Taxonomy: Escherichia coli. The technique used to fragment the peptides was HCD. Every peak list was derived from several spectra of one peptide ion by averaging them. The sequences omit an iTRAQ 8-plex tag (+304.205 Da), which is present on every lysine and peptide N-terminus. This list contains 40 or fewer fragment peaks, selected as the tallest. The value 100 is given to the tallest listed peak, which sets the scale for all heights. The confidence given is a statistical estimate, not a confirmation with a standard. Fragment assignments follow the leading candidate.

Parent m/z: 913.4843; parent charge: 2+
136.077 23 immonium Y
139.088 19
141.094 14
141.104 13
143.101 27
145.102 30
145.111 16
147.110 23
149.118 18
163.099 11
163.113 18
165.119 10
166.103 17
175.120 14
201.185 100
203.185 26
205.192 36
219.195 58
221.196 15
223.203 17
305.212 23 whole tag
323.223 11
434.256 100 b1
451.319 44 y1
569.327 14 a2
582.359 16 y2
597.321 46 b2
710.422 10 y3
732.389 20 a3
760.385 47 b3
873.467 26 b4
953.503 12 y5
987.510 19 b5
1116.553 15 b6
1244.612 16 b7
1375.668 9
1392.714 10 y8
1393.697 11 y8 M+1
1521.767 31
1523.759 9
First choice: EYYLNEQMK
Confidence: 0.99
Other possibilities: none found
Mods: only the fixed ones
Molecular formula: C68[13C]14H128N18[15N]2O24S
Share of listed intensity explained: 45%
Protein: Lon protease (lon, P0A9M0)
Residues: 227-235
Protein's organism: Escherichia coli
Order taken from the database: none